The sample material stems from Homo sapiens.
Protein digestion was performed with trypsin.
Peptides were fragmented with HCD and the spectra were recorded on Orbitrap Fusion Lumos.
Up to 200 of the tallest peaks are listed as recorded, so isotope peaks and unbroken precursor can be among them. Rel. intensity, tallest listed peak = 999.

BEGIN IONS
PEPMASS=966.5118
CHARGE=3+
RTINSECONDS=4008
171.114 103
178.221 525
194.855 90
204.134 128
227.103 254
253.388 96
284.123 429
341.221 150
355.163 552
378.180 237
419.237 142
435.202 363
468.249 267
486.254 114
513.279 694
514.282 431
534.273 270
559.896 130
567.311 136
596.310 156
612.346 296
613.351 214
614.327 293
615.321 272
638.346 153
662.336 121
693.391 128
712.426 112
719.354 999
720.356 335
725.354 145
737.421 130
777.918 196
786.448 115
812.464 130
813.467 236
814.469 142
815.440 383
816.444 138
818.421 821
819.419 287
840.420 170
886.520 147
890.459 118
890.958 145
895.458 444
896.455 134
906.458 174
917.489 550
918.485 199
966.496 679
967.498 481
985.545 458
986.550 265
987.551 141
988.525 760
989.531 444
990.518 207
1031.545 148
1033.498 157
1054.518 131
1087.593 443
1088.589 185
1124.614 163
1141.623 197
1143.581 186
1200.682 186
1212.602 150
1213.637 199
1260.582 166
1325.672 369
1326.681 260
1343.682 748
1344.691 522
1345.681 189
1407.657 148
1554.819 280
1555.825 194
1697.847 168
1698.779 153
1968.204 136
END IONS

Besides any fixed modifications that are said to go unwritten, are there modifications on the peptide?
Yes. Modification list: propionamide on C27.

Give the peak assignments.
719.354	y7
818.421	y8
988.525	y10
1343.682	b13
355.163	int(PEGA)
917.489	y9
1344.691	b13 isotope
895.458	b9
989.531	y10 isotope
1087.593	y11
284.123	int(PEG)
1325.672	b13-H2O
435.202	y4
720.356	y7 isotope
819.419	y8 isotope
1554.819	y16
534.273	y5
468.249	int(PEGAL)
1326.681	b13-H2O isotope
227.103	int(PE)
378.180	y3
918.485	y9 isotope
777.918	y16++
1555.825	y16 isotope
1143.581	b11
1200.682	y12
1088.589	y11 isotope
1697.847	b17
1212.602	b12-H2O
341.221	int(GALV)
725.354	b7
567.311	int(PEGALV)
896.455	b9 isotope
204.134	y2
662.336	y6
486.254	y10-NH3++
171.114	int(GI)

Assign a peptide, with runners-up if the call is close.
* SDPPTLNGITFSIPEGALVAVVGQVGC(pam)GK	good